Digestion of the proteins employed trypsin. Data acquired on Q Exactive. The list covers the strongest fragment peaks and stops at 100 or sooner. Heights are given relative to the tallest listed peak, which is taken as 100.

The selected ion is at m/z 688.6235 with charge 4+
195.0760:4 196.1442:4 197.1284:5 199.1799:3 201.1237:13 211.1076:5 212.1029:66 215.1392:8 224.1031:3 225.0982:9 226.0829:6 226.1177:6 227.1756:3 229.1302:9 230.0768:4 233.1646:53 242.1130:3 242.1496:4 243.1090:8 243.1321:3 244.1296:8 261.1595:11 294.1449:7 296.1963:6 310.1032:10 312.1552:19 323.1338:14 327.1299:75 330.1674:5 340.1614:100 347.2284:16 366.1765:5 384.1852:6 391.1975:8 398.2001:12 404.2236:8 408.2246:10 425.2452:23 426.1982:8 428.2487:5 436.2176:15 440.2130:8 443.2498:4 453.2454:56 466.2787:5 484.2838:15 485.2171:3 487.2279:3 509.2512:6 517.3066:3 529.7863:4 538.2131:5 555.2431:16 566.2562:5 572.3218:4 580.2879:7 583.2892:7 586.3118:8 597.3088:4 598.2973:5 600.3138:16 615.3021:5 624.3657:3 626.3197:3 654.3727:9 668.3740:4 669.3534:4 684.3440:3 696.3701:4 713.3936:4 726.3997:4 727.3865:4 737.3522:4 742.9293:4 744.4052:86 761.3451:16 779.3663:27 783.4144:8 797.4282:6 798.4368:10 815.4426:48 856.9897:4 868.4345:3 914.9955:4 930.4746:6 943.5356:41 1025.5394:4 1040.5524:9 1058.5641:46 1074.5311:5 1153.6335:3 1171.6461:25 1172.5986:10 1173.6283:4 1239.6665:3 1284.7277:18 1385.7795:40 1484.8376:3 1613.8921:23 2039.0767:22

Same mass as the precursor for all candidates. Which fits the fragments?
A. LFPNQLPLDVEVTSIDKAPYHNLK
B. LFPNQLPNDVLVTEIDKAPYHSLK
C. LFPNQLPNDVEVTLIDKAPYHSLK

Candidate C: LFPNQLPNDVEVTLIDKAPYHSLK. Ion types: b and y; matched: 4 for A, 15 for B and 19 for C.

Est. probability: 99%
Peak labels: internal-TL-H2O (197.13) | internal-LI-CO (199.18) | internal-VT (201.12) | internal-PN (212.10) | internal-TL (215.14) | internal-HS (225.10) | internal-LI (227.18) | internal-ND (230.08) | a2 (233.16) | internal-QL (242.15) | internal-NQ (243.11) | internal-DK (244.13) | b2 (261.16) | internal-EVT-H2O (312.16) | internal-PND (327.13) | internal-EVT (330.17) | internal-PNQ (340.16) | y3 (347.23) | y7^2+ (408.22) | internal-PNDV (426.20) | internal-IDKA (428.25) | internal-LPND (440.21) | internal-EVTL (443.25) | internal-PNQL (453.25) | y4-H2O (466.28) | y4 (484.28) | internal-PYHS (485.22) | internal-FPNQ (487.23) | y9^2+ (529.79) | internal-PNDVE (555.24) | a5 (572.32) | b5-NH3 (583.29) | internal-PYHSL (598.30) | b5 (600.31) | b6-NH3 (696.37) | b6 (713.39) | y6-H2O (726.40) | y6-NH3 (727.39) | y13^2+ (742.93) | y6 (744.41) | y7-H2O (797.43) | y14-H2O^2+ (798.44) | y7 (815.44) | y15^2+ (856.99) | y8 (943.54) | y9-H2O (1040.55) | y9 (1058.56) | y10-H2O (1153.63) | y10 (1171.65) | y11 (1284.73) | y12 (1385.78) | y13 (1484.84) | y14 (1613.89) | y18 (2039.08)